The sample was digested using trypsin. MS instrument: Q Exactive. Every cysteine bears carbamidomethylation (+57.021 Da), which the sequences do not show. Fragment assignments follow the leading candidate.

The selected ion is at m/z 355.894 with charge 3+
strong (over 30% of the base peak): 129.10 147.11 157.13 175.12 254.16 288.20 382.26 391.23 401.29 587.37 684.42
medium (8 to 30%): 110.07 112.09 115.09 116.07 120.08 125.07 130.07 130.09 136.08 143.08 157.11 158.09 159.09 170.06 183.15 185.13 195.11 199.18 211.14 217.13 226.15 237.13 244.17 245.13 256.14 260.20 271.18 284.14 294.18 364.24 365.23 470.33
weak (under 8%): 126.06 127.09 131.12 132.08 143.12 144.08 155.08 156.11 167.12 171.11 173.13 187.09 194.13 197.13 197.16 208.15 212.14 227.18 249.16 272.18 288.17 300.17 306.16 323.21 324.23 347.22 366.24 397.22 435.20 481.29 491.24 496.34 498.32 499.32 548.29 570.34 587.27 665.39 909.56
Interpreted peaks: y1+ +R = 175.12 | y2+ +L = 288.20 | y3+ +L = 401.29 | y4+ +W = 587.37 | y5+ +P = 684.42 | b2+ +RP = 254.16 | b3+ +K = 382.26 | b5+ +PW = 665.39 | y1-H2O+ = 157.11 | y1-NH3+ = 158.09 | y4-NH3+ = 570.34 | b2-NH3+ = 237.13 | b3-H2O+ = 364.24 | b3-NH3+ = 365.23 | internal-LL-CO = 199.18 | internal-PK = 226.15 | internal-LL = 227.18 | internal-PW-CO = 256.14 | internal-WL-CO = 272.18 | internal-PW = 284.14 | internal-WL = 300.17 | internal-PKP = 323.21 | internal-PWL = 397.22 | imm(R-NH3) = 112.09 | imm(W) = 159.09
Peptide: RPKPWLLR
Match confidence: 0.99
PTMs: none; Neutral mass: 1064.660 Da